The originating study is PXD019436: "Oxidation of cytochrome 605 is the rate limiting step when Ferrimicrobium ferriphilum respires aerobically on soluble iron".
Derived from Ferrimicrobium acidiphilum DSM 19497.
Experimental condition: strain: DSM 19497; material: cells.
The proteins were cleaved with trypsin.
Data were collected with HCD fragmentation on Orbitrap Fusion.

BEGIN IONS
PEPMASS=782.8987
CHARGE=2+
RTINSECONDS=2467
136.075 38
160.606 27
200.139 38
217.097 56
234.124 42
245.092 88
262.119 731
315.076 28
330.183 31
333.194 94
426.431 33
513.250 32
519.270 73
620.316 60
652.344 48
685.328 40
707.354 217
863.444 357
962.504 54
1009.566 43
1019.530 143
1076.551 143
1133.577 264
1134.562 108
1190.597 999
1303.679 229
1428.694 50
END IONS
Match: FNIGGGGVGVSTWWK
Certainty: high, 99%
Theoretical neutral mass: 1563.7834 Da
Explained intensity: 88%
Backbone bonds with an ion: 11 of 14
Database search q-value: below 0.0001
Residues whose order the peaks leave open: F1-N2, G9-V10, W14-K15
Assigned peaks: a2 234.12, b2-NH3 245.09, b2 262.12, y2 333.19, y3 519.27, y4 620.32, y13(2+) 652.34, b8-NH3 685.33, y5 707.35, y7 863.44, y8 962.50, y9 1019.53, y10 1076.55, y11 1133.58, y12 1190.60, y13 1303.68